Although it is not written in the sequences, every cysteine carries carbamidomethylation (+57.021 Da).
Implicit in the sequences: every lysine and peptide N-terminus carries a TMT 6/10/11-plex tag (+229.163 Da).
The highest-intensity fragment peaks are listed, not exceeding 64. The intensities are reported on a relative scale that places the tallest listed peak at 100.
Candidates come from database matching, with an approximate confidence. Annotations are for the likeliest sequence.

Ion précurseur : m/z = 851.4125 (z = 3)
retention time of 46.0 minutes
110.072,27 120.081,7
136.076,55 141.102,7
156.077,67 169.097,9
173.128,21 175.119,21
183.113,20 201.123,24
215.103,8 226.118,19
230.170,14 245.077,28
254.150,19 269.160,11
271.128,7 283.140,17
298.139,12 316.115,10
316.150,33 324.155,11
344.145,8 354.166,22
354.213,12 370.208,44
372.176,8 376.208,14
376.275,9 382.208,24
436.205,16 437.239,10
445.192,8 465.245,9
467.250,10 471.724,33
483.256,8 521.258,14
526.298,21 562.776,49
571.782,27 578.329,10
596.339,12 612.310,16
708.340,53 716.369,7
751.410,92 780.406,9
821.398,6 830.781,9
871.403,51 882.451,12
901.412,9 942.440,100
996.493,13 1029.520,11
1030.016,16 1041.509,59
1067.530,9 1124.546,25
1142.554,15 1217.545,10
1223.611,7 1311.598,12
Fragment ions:
ion	m/z
y1 +H	156.077
y2 +L	269.160
y3 +T	370.208
y5 +GV	526.298
y7 +PQ	751.410
y7(2+)	376.208
y8 +M	882.451
y9 +N	996.493
y10 +A	1067.530
y12 +DE	1311.598
b4	708.340
b5 +Y	871.403
b6 +A	942.440
b7 +V	1041.509
b8 +T	1142.554
b8-18	1124.546
b9-18	1223.611
VT-28 internal	173.128
VT-18 internal	183.113
VT internal	201.123
VD internal	215.103
PQ internal	226.118
ED internal	245.077
PQG internal	283.140
TVD-18 internal	298.139
DEA internal	316.115
TVD internal	316.150
VDE internal	344.145
PQGV internal	382.208
TVDE internal	445.192
PQGVT internal	483.256
PQGVTL internal	596.339
immonium H	110.072
immonium F	120.081
immonium Y	136.076
intact tag	230.170
Likeliest peptide: SFEDYAVTVDEANMPQGVTLH (99%)
Modifications: only the fixed ones
Elemental formula: C109[13C]4H171N26[15N]O38S
Error: +2.1 ppm
Explained intensity: 71%
Protein: Type I-C CRISPR-associated protein Cas7/Csd2 (cas7c, A0ABX6NI78)
Residues: 265-285
Precursor neutral mass: 2551.216 Da
Residues whose order the peaks leave open: S1-D4, D10-E11, P15-Q16, G17-V18

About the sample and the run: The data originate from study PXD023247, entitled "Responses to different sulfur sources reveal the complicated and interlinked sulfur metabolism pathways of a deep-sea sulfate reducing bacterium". The sample was sourced from Oceanidesulfovibrio marinus. Sample conditions: run type: fraction series; strain: CS1; material: cells. The protease used was trypsin. Mass spectrometer: Q Exactive Plus. Fragmentation method: HCD.